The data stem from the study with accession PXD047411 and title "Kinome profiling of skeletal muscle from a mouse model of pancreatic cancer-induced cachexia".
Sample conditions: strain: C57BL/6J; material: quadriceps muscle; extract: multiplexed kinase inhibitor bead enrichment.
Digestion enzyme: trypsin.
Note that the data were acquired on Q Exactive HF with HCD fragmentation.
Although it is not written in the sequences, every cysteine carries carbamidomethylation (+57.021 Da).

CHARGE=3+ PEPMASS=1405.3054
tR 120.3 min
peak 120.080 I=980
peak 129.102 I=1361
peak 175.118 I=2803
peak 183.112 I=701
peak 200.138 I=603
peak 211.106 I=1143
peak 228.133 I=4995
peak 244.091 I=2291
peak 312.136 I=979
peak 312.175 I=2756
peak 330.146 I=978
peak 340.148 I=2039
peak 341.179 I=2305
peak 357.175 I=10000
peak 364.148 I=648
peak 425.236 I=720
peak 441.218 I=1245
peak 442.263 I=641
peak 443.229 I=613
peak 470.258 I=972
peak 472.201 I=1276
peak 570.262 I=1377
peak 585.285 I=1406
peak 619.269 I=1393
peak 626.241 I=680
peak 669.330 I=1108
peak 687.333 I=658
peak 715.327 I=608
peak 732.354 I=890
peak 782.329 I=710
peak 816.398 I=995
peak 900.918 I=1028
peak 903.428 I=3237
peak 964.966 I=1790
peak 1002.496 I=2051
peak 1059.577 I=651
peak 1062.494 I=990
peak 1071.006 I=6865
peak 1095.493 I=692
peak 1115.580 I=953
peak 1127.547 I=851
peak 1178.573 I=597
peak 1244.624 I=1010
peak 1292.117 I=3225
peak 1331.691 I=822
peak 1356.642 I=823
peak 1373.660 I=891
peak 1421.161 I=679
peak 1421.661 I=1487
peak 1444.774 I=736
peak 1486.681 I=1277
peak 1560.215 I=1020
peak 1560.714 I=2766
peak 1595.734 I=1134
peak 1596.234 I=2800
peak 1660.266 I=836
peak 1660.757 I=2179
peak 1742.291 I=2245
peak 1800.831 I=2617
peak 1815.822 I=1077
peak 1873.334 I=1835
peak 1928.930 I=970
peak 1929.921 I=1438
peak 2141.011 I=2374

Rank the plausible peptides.
  LNEIDFYEAFMEEPMTIPDKPNSEEEIVSFVEEHR - 99%

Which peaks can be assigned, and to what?
mz,ion
120.08,immonium F
175.12,y1
200.14,a2
211.11,b2-NH3
228.13,b2
244.09,NE internal
312.14,PMT-H2O internal
312.18,y2
330.15,PMT internal
340.15,b3-NH3
341.18,PDK internal
357.18,b3
364.15,YEA internal
441.22,y3
442.26,a4
443.23,PMTI internal
470.26,b4
472.20,NEID internal
570.26,y4
585.29,b5
669.33,y5
687.33,y11++
715.33,b6-NH3
732.35,b6
816.40,y6
900.92,y15++
903.43,y7
964.97,y16++
1002.50,y8
1062.49,y18-NH3++
1071.01,y18++
1095.49,b9
1115.58,y9
1127.55,y19++
1244.62,y10
1292.12,y22++
1356.64,y23++
1373.66,y11
1486.68,y25++
1560.22,y26++
1560.71,y26++ isotope
1595.73,y27++
1596.23,y27++ isotope
1660.27,y28++
1660.76,y28++ isotope
1800.83,y15
1928.93,y16
1929.92,y16 isotope
2141.01,y18

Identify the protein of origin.
Calsequestrin-1 (Casq1, O09165), residues 226 to 260.